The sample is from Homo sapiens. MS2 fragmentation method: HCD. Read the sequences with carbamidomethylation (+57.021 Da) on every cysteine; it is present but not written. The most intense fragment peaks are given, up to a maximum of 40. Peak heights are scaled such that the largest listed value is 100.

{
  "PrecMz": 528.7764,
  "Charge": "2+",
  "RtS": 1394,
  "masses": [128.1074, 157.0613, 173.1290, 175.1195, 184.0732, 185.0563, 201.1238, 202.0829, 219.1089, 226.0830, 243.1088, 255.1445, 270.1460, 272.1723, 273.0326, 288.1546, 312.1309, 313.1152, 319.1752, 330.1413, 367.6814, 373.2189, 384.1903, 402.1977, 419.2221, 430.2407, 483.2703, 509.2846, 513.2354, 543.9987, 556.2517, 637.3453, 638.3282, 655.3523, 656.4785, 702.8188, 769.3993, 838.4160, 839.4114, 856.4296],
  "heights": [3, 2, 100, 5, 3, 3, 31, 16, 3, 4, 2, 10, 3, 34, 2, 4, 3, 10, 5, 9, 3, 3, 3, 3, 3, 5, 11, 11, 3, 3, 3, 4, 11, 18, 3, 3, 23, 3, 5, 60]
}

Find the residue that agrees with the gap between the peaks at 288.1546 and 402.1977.
Gap of 114.0431 observed, consistent with residue mass 114.0429 for asparagine (N).

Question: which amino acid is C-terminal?
Arginine, written R.

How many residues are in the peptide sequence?
Peptide length = 10 residues.

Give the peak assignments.
y_1 +R 175.1195
y_2 +P 272.1723
y_3 +T 373.2189
y_4 +G 430.2407
y_6 +QP 655.3523
y_7 +N 769.3993
y_8 +S 856.4296
b_2 +SL 201.1238
b_3 +S 288.1546
b_4 +N 402.1977
y_2-NH3 255.1445
y_5-H2O 509.2846
y_6-H2O 637.3453
y_6-NH3 638.3282
y_6-H2O++ 319.1752
y_8-H2O 838.4160
y_8-NH3 839.4114
b_3-H2O 270.1460
b_4-H2O 384.1903
b_5-NH3 513.2354
a_2 173.1290
internal SN-H2O 184.0732
internal SN 202.0829
internal NQ 243.1088
internal SNQ-H2O 312.1309
internal SNQ 330.1413

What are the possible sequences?
SLSNQPGTPR (prob. 0.99)

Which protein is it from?
Single-stranded DNA-binding protein 2 (SSBP2, P81877), residues 326 to 335.

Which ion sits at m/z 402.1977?
The ion b_4 gives the peak at m/z 402.1977; it corresponds to the first 4 residues (SLSN), charge 1+.

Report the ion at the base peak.
You are looking at a_2 at m/z 173.1290, which corresponds to the first 2 residues (SL), charge 1+, minus CO.